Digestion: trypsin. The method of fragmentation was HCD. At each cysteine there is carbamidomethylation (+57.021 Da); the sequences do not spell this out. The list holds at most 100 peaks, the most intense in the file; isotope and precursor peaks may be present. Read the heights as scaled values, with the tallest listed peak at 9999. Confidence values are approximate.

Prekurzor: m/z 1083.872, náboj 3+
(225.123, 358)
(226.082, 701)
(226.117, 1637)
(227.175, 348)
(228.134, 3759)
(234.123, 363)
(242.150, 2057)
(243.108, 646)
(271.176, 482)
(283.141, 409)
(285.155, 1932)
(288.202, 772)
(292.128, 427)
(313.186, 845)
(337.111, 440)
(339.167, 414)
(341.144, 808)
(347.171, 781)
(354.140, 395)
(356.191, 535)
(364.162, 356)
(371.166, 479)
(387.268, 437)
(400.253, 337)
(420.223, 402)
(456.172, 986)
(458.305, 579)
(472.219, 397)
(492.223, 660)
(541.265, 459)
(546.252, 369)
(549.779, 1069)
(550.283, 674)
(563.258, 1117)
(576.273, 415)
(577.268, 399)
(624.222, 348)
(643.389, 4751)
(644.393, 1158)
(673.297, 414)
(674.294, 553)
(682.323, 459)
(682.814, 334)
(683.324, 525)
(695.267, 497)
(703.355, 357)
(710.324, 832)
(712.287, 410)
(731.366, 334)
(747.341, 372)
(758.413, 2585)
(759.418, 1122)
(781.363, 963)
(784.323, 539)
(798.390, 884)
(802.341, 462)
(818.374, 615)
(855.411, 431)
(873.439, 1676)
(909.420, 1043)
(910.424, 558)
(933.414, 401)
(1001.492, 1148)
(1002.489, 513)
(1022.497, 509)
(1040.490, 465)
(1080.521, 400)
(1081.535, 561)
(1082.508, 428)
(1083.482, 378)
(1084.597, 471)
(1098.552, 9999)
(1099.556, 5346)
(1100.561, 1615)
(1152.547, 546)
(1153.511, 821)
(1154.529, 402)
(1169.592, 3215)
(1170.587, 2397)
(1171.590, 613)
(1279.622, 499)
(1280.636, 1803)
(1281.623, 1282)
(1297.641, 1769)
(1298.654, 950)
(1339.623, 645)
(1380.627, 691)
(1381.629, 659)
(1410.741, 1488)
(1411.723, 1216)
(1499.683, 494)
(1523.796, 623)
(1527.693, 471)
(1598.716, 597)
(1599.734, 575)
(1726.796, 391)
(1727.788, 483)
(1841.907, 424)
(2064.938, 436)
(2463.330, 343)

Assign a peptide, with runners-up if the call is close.
NLGYQNQPEHQAFAQLLQAPQDDANAVIR, probability 99%

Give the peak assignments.
226.117 internal QP, 227.175 internal LL, 228.134 b2, 242.150 internal QL, 243.108 internal QN, 271.176 y2-NH3, 285.155 b3, 288.202 y2, 292.128 internal YQ, 313.186 internal AQL, 341.144 internal PQD, 347.171 internal QAF, 356.191 internal ANAV, 364.162 internal PEH, 371.166 internal QNQ, 387.268 y3, 456.172 internal PQDD, 458.305 y4, 541.265 y10-NH3 2+, 549.779 y10 2+, 550.283 y10 2+ iso1, 563.258 internal PEHQA, 576.273 b5, 643.389 y6, 644.393 y6 iso1, 673.297 b6-NH3, 710.324 internal PEHQAF, 758.413 y7, 759.418 y7 iso1, 818.374 b7, 873.439 y8, 1001.492 y9, 1002.489 y9 iso1, 1080.521 y10-H2O, 1081.535 y10-NH3, 1098.552 y10, 1099.556 y10 iso1, 1100.561 y10 iso2, 1152.547 y11-NH3, 1169.592 y11, 1170.587 y11 iso1, 1171.590 y11 iso2, 1279.622 y12-H2O, 1280.636 y23 2+, 1297.641 y12, 1298.654 y12 iso1, 1339.623 b24 2+, 1380.627 b12, 1381.629 b12 iso1, 1410.741 y13, 1523.796 y14, 1527.693 b13, 1598.716 b14, 1726.796 b15, 1727.788 b15 iso1

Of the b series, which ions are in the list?
b2, b3, b5, b7, b12, b13, b14, b15 and b24.

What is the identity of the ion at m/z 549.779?
That's y10 2+ at m/z 549.779, in other words the last 10 residues (PQDDANAVIR), charge 2+.

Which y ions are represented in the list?
y2, y3, y4, y6, y7, y8, y9, y10, y11, y12, y13, y14 and y23.